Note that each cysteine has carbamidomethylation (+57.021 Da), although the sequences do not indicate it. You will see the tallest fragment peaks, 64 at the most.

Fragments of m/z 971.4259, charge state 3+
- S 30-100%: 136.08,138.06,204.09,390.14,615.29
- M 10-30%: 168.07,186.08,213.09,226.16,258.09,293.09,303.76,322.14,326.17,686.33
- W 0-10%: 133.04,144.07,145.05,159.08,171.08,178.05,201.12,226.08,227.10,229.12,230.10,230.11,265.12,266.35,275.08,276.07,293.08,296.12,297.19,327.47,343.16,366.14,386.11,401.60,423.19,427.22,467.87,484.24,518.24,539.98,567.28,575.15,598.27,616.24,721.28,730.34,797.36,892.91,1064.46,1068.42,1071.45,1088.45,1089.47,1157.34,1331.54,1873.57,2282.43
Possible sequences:
  TGYTPDITGTSCVDLNECNQAPKPCN | high, 90%
Calculated monoisotopic mass: 2911.2423 Da; Explained intensity: 61%; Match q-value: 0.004; Protein match: Fibrillin-1 (FBN1, F7CKI7); Residues: 2434-2459; Organism: Equus caballus; Precursor neutral mass: 2911.256 Da; Order not fixed by the main ion series: T1-G2, P5-L15, N16-E17, C18-Q20, C25-N26
Marked peaks: 133.04 = imm C(cam), 136.08 = imm Y, 159.08 = b2, 201.12 = internal-DI-28, 213.09 = internal-PD, 226.16 = internal-PK, 229.12 = internal-DI, 230.10 = internal-PC-28, 258.09 = internal-PC, 265.12 = internal-YT, 275.08 = y2-18, 276.07 = y2-17, 293.09 = y2, 297.19 = internal-APK, 322.14 = b3, 326.17 = internal-PDI, 343.16 = internal-DLN, 390.14 = y3, 423.19 = b4, 427.22 = internal-TPDI, 484.24 = internal-PDITG, 518.24 = y4, 598.27 = y5-17, 615.29 = y5, 686.33 = y6, 730.34 = b7-18, 797.36 = y7-17, 1071.45 = y9-17, 1088.45 = y9, 1331.54 = y11

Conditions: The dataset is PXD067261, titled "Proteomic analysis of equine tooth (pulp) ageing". The sample was prepared from Equus caballus. Sample details: material: dental pulp of cheek tooth; extract: guanidine hydrochloride extract. Proteolysis: trypsin. Recorded on Q Exactive HF.